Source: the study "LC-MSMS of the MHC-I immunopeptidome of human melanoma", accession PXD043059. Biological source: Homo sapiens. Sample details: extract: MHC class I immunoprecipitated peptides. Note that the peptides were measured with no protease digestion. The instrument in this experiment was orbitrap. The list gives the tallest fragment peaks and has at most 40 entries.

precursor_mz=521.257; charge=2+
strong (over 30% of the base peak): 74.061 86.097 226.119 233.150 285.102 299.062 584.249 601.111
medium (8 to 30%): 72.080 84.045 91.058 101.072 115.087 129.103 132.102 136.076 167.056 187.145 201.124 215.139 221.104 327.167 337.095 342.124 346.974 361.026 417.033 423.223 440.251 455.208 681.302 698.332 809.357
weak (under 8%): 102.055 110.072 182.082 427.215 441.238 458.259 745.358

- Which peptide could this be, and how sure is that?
  #1 M[Oxidation]HGLEPQTI (99%)

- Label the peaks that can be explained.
  T immonium (74.06), E-H2O immonium (84.05), L/I immonium (86.10), Q immonium (101.07), E immonium (102.06), H immonium (110.07), y1 (132.10), y2-H2O (215.14), b2-CH4SO (221.10), int(PQ) (226.12), y2 (233.15), b2 (285.10), int(PQT) (327.17), b3 (342.12), a4 (427.22), y4-H2O (440.25), y4-NH3 (441.24), b4 (455.21), y4 (458.26), b5 (584.25), b6 (681.30), b7-CH4SO (745.36), b7 (809.36)

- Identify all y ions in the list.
  y1, y2 and y4.

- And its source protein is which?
  Eukaryotic translation initiation factor 5B (EIF5B, O60841), residues 730 to 738.

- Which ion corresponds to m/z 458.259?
  m/z 458.259, ion y4, the last 4 residues (PQTI), charge 1+.

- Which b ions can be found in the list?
  b2, b3, b4, b5, b6 and b7.